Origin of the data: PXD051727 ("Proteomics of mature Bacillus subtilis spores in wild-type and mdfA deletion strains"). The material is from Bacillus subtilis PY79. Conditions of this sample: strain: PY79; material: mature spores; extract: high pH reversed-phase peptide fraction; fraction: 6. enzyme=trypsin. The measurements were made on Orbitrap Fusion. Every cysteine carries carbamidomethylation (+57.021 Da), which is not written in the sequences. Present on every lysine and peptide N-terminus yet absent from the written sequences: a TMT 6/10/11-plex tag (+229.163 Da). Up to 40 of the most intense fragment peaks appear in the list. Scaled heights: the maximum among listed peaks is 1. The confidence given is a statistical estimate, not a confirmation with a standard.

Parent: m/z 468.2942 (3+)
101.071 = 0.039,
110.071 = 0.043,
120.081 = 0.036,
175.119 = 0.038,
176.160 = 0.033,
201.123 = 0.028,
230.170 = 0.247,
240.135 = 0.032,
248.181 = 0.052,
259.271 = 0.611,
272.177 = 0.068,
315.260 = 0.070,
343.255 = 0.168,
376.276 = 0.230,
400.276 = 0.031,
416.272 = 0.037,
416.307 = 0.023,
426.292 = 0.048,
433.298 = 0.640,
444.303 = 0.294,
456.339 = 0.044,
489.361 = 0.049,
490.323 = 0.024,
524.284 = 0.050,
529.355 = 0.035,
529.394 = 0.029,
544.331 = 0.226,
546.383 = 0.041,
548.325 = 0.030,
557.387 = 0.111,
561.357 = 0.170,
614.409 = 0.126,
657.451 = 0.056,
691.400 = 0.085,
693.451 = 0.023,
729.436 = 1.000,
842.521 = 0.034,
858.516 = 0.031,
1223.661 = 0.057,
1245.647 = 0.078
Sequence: LTIGDLQGK
Reliability: near certain
Cleavages seen: 8 of 8
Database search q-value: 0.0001
Organism: Bacillus subtilis
Precursor neutral mass: 1401.861 Da
Stretches of unproven order: none
Annotated peaks:
101.071 = 0.039 (immonium Q),
110.071 = 0.043 (?),
120.081 = 0.036 (?),
175.119 = 0.038 (?),
176.160 = 0.033 (?),
201.123 = 0.028 (?),
230.170 = 0.247 (cleaved tag),
240.135 = 0.032 (?),
248.181 = 0.052 (?),
259.271 = 0.611 (?),
272.177 = 0.068 (?),
315.260 = 0.070 (a1+),
343.255 = 0.168 (b1+),
376.276 = 0.230 (y1+),
400.276 = 0.031 (?),
416.272 = 0.037 (y2-NH3+),
416.307 = 0.023 (a2+),
426.292 = 0.048 (b2-H2O+),
433.298 = 0.640 (y2+),
444.303 = 0.294 (b2+),
456.339 = 0.044 (?),
489.361 = 0.049 (?),
490.323 = 0.024 (?),
524.284 = 0.050 (?),
529.355 = 0.035 (?),
529.394 = 0.029 (a3+),
544.331 = 0.226 (y3-NH3+),
546.383 = 0.041 (?),
548.325 = 0.030 (?),
557.387 = 0.111 (b3+),
561.357 = 0.170 (y3+),
614.409 = 0.126 (b4+),
657.451 = 0.056 (?),
691.400 = 0.085 (?),
693.451 = 0.023 (?),
729.436 = 1.000 (b5+),
842.521 = 0.034 (b6+),
858.516 = 0.031 (?),
1223.661 = 0.057 (?),
1245.647 = 0.078 (?)